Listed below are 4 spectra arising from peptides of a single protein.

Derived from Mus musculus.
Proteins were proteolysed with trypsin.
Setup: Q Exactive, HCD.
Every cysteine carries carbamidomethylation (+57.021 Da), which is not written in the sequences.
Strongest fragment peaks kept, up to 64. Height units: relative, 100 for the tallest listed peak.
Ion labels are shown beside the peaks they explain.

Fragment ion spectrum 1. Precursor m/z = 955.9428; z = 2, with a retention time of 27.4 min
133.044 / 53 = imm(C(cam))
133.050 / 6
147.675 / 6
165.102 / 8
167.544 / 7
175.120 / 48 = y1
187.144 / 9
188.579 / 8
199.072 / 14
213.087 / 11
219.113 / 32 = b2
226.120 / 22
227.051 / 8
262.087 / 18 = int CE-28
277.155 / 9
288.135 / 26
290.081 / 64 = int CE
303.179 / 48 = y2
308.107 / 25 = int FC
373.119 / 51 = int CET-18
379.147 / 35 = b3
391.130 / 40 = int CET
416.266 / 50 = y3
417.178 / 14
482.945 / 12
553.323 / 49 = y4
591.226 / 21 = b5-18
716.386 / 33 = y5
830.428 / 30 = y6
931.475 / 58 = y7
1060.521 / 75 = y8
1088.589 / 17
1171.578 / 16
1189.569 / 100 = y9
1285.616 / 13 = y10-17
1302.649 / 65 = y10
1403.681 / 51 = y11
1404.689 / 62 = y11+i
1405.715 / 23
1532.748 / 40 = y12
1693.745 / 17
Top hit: AFCETLEETNYHLQR
Conf.: near certain, 99%

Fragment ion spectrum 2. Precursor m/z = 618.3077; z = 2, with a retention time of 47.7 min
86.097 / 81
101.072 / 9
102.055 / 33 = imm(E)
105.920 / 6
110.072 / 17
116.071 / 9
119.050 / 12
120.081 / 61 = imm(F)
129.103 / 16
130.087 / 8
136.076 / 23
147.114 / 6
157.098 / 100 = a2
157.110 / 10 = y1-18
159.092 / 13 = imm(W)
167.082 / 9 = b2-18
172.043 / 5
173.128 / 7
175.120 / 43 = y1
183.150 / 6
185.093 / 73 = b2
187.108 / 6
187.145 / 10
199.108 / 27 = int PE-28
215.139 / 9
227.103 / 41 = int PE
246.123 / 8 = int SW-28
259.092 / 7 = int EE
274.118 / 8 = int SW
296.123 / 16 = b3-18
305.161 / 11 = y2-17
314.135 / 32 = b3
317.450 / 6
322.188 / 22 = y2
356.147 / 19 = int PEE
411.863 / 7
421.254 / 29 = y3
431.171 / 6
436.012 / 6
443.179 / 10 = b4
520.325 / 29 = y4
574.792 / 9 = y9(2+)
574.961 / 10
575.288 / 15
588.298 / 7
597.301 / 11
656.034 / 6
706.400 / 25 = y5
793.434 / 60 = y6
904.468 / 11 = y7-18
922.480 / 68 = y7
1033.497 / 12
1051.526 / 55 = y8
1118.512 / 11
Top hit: SPEESWVVFR
Conf.: near certain, 99%

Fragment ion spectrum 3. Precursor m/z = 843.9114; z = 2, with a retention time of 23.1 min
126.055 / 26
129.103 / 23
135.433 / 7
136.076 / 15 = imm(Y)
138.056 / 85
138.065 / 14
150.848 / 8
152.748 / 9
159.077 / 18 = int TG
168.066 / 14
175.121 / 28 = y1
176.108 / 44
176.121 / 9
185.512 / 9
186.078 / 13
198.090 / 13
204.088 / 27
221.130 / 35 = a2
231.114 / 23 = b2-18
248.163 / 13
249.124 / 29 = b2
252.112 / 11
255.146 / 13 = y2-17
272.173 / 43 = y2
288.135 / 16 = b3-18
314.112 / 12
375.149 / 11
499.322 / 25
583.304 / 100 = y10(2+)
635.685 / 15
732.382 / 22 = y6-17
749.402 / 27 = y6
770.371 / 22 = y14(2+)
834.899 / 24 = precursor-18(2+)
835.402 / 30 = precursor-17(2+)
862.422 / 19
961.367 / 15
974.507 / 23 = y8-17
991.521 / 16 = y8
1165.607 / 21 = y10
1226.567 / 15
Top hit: FTGTDSSIEYSARPR
Conf.: near certain, 99%

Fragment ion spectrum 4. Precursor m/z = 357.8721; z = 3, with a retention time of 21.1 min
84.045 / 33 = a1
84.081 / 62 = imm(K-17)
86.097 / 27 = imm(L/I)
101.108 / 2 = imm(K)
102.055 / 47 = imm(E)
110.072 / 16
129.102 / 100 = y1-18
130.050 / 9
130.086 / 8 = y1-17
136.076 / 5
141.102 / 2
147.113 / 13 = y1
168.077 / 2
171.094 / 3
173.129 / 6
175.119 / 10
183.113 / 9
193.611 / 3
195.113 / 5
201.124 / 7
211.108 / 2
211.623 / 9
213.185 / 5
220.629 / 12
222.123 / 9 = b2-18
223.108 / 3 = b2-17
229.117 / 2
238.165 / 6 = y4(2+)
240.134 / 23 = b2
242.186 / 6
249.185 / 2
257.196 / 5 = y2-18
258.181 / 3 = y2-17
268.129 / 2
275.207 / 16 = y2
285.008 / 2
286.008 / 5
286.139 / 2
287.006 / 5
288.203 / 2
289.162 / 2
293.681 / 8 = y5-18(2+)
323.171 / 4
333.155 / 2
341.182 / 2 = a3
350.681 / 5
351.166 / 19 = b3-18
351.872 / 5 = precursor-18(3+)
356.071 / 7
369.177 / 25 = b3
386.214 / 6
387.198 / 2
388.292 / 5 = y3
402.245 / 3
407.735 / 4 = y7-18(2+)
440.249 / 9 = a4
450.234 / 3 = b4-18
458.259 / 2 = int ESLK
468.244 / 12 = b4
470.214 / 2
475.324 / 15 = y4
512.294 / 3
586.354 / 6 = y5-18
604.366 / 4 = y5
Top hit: (pyro)-QKEVESLKK
Conf.: near certain, 99%

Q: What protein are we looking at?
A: Sorting nexin-16 (Snx16, Q8C080).

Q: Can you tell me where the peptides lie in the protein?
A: FTGTDSSIEYSARPR (77-91), SPEESWVVFR (134-143), AFCETLEETNYHLQR (228-242), QKEVESLKK (248-256).

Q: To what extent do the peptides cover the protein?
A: 14% coverage, from 49 of 344 residues.